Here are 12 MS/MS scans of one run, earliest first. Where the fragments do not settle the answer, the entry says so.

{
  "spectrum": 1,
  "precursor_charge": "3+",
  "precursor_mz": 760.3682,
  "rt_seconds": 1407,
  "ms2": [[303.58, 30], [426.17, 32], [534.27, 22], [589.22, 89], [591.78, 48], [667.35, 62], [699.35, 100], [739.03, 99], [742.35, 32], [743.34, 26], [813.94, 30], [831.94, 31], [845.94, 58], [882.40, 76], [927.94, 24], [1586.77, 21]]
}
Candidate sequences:
1. RPLGQM(+15.99)RPDDSKPPVYGAC(+47.98)K - unlikely, 35%
Fragment annotation: y4 = 426.17, y5 = 589.22, y8 = 882.40, b9++ = 534.27, b10++ = 591.78, b12++ = 699.35, b15++ = 845.94, prec-CH4SO+++ = 739.03

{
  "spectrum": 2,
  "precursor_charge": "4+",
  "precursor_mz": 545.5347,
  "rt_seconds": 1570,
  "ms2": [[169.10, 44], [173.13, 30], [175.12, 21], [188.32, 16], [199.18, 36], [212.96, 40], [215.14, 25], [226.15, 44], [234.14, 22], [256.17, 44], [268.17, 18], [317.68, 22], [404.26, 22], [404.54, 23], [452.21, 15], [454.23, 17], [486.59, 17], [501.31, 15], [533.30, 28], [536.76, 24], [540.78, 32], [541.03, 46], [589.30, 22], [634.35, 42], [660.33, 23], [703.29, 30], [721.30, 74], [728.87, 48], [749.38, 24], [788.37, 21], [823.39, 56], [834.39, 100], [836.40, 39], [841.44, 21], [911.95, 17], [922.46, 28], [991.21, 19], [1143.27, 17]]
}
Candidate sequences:
1. QDGPVPKPHSVSLSDTETRK with an M+1 precursor - probable, 90%
Elemental formula: C92H152N28O33
Fragment annotation: y3 = 404.26, y4 = 533.30, y5 = 634.35, y5++ = 317.68, y6 = 749.38, y7 = 836.40, y13++ = 728.87, y15++ = 841.44, prec-H2O++++ = 540.78, prec-NH3++++ = 541.03

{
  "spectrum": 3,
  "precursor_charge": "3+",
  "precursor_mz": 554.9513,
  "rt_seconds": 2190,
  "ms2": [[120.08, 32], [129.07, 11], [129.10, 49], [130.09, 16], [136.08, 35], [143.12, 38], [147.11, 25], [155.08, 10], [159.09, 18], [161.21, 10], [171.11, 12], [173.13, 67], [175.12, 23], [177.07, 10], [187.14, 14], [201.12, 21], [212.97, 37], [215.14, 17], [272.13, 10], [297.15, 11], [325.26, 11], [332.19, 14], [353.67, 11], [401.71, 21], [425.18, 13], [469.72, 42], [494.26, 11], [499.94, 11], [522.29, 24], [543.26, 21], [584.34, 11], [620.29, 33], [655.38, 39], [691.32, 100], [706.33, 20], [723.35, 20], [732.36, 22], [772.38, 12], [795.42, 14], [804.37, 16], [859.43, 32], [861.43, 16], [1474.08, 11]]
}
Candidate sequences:
1. KADIGVAM(+15.99)GIAGS(+27.99)DVSK - possible, 45%
2. KADIGVAM(+15.99)GIAGSDVS(+27.99)K - possible, 40%
The site of the modification is ambiguous.
Fragment annotation, assuming the first: y1 = 147.11, y6 = 620.29, y7 = 691.32, y9 = 861.43, y15++ = 732.36, b6 = 584.34, b7 = 655.38, b8++ = 401.71, b9 = 859.43, b11++ = 522.29, y1-H2O = 129.10, y1-NH3 = 130.09, y15-H2O++ = 723.35, b3-H2O = 297.15

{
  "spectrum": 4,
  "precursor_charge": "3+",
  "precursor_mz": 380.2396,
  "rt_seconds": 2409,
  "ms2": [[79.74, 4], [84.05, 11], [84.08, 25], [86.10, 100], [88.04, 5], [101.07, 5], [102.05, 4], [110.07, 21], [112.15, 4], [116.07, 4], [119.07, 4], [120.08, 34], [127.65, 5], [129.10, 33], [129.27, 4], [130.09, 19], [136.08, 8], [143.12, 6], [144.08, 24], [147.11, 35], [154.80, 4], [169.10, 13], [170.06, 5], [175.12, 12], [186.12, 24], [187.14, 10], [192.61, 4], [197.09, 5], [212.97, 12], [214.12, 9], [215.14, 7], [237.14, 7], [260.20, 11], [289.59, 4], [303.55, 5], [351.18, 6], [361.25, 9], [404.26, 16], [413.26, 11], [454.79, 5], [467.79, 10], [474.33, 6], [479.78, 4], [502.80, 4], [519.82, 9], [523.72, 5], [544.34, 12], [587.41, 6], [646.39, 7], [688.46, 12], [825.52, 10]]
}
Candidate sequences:
1. VNVHTIITLK with an M+1 precursor - confident, 99%
Elemental formula: C52H92N14O14
Fragment annotation: y1 = 147.11, y2 = 260.20, y3 = 361.25, y4 = 474.33, y5 = 587.41, y6 = 688.46, y7 = 825.52, y7++ = 413.26, y9++ = 519.82, b2 = 214.12, y1-H2O = 129.10, y1-NH3 = 130.09, y7-H2O++ = 404.26, b2-NH3 = 197.09, a2 = 186.12, internal TI-CO = 187.14, internal TI = 215.14, internal VH = 237.14, internal NVH = 351.18, imm. K-NH3 = 84.08, imm. L/I = 86.10, imm. H = 110.07

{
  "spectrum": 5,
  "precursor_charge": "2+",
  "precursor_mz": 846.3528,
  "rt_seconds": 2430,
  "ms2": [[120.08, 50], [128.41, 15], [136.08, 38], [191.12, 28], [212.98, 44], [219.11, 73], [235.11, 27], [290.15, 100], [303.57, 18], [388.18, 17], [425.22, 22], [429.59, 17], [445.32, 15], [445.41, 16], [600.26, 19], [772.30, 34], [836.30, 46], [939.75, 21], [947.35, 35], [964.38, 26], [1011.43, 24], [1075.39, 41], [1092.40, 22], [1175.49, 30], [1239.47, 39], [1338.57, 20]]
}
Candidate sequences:
1. FAAYFQQGDM(+15.99)ESN(-17.03)GK - likely, 70%
Fragment annotation: y4 = 388.18, y8 = 836.30, y9 = 964.38, y11 = 1239.47, b2 = 219.11, b3 = 290.15, b10 = 1175.49, y6-CH4SO = 600.26, y8-CH4SO = 772.30, y9-NH3 = 947.35, y10-NH3 = 1075.39, b9-NH3 = 1011.43, a2 = 191.12, internal AY = 235.11, imm. F = 120.08, imm. Y = 136.08

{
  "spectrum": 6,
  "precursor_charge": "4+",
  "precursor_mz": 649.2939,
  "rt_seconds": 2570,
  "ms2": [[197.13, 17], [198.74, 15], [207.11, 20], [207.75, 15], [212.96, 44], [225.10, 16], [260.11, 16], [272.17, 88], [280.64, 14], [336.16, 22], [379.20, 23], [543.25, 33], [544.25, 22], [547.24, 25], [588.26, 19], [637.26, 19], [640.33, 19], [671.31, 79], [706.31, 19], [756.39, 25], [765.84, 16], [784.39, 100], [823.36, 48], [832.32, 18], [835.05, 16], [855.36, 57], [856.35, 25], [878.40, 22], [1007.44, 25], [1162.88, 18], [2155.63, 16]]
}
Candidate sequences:
1. QREEQLVSFDSHEEWNQM(+15.99)QR with an M+2 precursor - likely, 80%
2. QREEQLVSFDSHEEW(+15.99)NQMQR with an M+2 precursor - unlikely, 10%
The site of the modification is ambiguous.
Fragment annotation, assuming the first: y6 = 878.40, y7 = 1007.44, y9++ = 637.26, y13++ = 855.36, b4 = 543.25, b5 = 671.31, b5++ = 336.16, b6 = 784.39, y13-CH4SO++ = 823.36

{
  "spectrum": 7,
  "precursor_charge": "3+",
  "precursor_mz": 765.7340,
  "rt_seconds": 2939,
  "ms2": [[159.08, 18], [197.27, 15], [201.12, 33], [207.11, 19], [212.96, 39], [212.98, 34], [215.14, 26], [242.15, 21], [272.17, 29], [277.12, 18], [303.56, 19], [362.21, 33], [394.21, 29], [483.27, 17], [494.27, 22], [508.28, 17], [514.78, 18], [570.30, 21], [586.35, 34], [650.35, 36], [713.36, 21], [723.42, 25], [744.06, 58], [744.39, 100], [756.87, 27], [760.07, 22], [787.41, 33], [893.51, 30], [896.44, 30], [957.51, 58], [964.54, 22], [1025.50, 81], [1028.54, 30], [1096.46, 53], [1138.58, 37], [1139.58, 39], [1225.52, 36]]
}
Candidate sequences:
1. GVGPVKENDEIQAGIHGVLSM(+15.99)K with an M+1 precursor - probable, 90%
Elemental formula: C98H164N28O33S
Fragment annotation: y4 = 494.27, y6 = 650.35, y7 = 787.41, y7++ = 394.21, y9 = 957.51, y10 = 1028.54, y10++ = 514.78, y20+++ = 713.36, b9 = 896.44, b10 = 1025.50, b11 = 1138.58, y2-NH3 = 277.12, y6-CH4SO = 586.35, y7-CH4SO = 723.42, y7-CH4SO++ = 362.21, y9-CH4SO = 893.51, y11-NH3 = 1139.58, y11-NH3++ = 570.30, prec-CH4SO+++ = 744.06, internal AGI = 242.15, prec-CH4SO+++ M+1 = 744.39

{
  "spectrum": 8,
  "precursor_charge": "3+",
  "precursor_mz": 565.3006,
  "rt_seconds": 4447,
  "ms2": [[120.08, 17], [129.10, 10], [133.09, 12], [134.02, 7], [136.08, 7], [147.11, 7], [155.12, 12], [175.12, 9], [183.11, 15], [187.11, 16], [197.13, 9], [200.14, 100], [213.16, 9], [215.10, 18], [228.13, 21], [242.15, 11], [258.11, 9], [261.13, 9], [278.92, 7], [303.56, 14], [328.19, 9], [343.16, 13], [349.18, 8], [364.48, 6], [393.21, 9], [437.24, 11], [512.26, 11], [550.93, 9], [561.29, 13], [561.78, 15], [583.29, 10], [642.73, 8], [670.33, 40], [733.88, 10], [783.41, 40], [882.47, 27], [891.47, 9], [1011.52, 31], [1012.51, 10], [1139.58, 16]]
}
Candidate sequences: unidentified

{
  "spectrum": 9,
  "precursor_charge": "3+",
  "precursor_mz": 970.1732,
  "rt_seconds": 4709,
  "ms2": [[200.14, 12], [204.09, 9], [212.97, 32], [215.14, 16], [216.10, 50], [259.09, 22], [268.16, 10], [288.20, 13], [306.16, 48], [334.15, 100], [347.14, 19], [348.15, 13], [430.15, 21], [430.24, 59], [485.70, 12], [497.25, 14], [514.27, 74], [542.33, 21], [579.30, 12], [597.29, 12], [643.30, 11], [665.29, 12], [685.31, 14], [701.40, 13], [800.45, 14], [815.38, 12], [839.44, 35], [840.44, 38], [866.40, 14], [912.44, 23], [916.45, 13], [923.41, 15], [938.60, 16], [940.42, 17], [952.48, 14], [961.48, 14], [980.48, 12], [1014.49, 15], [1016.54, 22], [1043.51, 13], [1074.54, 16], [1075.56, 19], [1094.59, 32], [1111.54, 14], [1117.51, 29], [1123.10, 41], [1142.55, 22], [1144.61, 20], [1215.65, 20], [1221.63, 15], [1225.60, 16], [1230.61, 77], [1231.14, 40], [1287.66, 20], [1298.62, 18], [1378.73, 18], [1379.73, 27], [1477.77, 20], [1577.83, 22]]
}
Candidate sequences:
1. FWITN(+0.98)GPDADVLVVYAKTDVTAVPASR with an M+2 precursor - probable, 85%
Elemental formula: C133H204N32O41
Fragment annotation: y4 = 430.24, y7 = 701.40, y8 = 800.45, y10 = 1016.54, y11 = 1144.61, y12 = 1215.65, y13 = 1378.73, y24++ = 1230.61, b2 = 334.15, b24++ = 1287.66, y24-H2O++ = 1221.63, a2 = 306.16, y13 M+1 = 1379.73

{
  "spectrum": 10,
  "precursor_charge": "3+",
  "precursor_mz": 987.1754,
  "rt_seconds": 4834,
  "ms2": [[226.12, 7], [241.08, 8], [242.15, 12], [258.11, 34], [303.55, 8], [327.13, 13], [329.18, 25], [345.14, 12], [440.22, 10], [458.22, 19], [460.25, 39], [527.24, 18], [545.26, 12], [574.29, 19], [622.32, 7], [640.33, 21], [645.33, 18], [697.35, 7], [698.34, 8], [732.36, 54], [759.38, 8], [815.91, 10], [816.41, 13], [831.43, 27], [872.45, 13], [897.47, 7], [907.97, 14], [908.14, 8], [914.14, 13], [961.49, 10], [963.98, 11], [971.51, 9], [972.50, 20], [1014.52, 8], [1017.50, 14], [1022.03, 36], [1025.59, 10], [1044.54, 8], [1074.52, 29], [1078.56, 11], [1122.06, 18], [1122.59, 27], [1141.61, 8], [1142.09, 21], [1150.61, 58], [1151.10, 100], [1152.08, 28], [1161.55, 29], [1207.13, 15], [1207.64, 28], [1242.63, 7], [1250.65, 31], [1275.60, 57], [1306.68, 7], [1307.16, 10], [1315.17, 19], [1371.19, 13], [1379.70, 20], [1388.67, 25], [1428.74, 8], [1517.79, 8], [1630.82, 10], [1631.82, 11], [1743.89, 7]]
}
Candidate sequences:
1. SIQESIGSIVEALNKINSGGEVSANPTSR with an M+2 precursor - confident, 99%
Elemental formula: C123H209N37O47
Fragment annotation: y4 = 460.25, y5 = 574.29, y6 = 645.33, y7 = 732.36, y8 = 831.43, y10 = 1017.50, y11 = 1074.52, y12 = 1161.55, y13 = 1275.60, y14 = 1388.67, y16 = 1630.82, y16++ = 815.91, y17 = 1743.89, y17++ = 872.45, y18++ = 907.97, y19++ = 972.50, y20++ = 1022.03, y21++ = 1078.56, y23++ = 1150.61, y24++ = 1207.13, y25++ = 1250.65, y26++ = 1315.17, b3 = 329.18, b4 = 458.22, b5 = 545.26, y19-NH3++ = 963.98, y23-H2O++ = 1141.61, y23-NH3++ = 1142.09, y26-NH3++ = 1306.68, b4-H2O = 440.22, b5-H2O = 527.24, b6-H2O = 640.33, b7-H2O = 697.35, b7-NH3 = 698.34, b9-H2O = 897.47, internal IQ = 242.15, internal QE = 258.11, internal QES-H2O = 327.13, internal QES = 345.14, y16++ M+1 = 816.41, y24++ M+1 = 1207.64, y16 M+1 = 1631.82

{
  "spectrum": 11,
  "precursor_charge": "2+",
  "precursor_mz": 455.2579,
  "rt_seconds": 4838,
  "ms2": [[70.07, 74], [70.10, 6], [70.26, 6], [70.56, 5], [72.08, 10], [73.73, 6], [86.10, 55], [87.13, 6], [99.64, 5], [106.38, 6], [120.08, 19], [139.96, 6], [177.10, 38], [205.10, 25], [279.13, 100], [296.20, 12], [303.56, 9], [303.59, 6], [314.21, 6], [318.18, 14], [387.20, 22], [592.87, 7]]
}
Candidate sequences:
1. GFLISIPY - unlikely, 25%
Fragment annotation: y2 = 279.13, b2 = 205.10, b3 = 318.18, a2 = 177.10, internal LIS-H2O = 296.20, internal LIS = 314.21, imm. P = 70.07, imm. L/I = 86.10, imm. F = 120.08

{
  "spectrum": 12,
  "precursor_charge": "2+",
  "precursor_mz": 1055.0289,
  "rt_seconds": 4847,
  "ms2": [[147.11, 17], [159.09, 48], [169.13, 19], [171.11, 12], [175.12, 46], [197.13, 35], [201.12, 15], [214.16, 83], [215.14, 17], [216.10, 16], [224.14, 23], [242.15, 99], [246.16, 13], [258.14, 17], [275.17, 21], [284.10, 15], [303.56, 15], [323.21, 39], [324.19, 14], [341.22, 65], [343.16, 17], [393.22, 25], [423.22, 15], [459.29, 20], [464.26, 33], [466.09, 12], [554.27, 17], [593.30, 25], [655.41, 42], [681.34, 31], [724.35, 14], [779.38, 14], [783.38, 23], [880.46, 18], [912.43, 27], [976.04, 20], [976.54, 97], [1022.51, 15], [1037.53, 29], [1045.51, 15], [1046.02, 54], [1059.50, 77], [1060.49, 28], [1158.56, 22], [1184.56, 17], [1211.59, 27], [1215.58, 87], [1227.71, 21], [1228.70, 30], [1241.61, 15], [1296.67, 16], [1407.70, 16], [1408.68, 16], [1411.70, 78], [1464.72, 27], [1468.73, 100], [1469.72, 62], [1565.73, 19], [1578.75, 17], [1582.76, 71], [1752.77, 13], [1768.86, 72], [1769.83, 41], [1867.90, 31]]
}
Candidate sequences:
1. QIVWNGPVGVFEW(+3.99)EAFAR - probable, 90%
Elemental formula: C100H141N25O26; Error: -2.2 ppm
Fragment annotation: y1 = 175.12, y2 = 246.16, y3 = 393.22, y4 = 464.26, y5 = 593.30, y6 = 783.38, y7 = 912.43, y8 = 1059.50, y9 = 1158.56, y10 = 1215.58, y12 = 1411.70, y13 = 1468.73, y14 = 1582.76, y15 = 1768.86, y16 = 1867.90, b2 = 242.15, b3 = 341.22, y14-NH3 = 1565.73, b2-H2O = 224.14, b3-H2O = 323.21, b3-NH3 = 324.19, b6-NH3 = 681.34, a2 = 214.16, prec-H2O++ = 1046.02, internal PV-CO = 169.13, internal PV = 197.13, imm. W = 159.09

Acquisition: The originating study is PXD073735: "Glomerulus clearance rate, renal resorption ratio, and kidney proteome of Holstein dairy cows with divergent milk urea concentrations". The sample is from Bos taurus. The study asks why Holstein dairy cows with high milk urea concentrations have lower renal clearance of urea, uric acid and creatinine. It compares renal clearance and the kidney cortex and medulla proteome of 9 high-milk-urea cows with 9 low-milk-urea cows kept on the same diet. Proteins were subjected to digestion with trypsin. For these measurements the instrument was Q Exactive HF.